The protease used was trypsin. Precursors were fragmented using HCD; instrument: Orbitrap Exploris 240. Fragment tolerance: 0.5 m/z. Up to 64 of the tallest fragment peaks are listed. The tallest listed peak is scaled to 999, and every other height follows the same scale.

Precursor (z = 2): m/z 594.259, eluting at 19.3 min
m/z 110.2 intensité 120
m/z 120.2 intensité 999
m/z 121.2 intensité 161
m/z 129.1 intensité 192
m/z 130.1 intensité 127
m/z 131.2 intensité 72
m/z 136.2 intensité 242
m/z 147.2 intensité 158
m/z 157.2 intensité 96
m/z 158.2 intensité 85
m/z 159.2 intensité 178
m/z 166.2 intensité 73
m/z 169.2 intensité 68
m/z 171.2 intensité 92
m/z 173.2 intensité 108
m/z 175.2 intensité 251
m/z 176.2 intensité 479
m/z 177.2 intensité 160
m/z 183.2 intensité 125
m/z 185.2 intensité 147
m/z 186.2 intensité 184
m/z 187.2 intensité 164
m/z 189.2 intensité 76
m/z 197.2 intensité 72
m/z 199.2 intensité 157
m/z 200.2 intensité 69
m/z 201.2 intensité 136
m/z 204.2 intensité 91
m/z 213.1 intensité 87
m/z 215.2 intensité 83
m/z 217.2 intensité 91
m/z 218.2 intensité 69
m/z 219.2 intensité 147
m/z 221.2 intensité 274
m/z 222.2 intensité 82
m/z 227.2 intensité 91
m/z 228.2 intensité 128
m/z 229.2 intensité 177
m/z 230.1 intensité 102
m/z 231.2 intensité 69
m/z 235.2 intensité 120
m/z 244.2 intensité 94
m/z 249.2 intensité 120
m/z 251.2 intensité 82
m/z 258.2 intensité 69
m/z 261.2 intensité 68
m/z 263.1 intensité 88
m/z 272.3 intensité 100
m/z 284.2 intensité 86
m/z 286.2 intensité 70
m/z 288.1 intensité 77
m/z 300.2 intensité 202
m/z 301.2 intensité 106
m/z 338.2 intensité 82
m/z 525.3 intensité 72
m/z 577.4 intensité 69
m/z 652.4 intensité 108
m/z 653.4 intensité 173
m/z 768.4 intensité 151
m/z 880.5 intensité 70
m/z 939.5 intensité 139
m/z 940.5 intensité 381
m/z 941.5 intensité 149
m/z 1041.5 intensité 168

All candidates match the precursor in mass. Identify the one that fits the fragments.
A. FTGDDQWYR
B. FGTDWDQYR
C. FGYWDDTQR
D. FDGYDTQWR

Answer: A, FTGDDQWYR. Ion types: b and y; matched: 5 for A, 2 for B, 1 for C and 2 for D.

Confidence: confident, 99%
Fragment matches: 136.2 = imm(Y), 157.2 = y1-H2O+, 159.2 = imm(W), 175.2 = y1+, 221.2 = a2+, 249.2 = b2+, 288.1 = b3-H2O+, 338.2 = y2+, 652.4 = y4+, 939.5 = y7+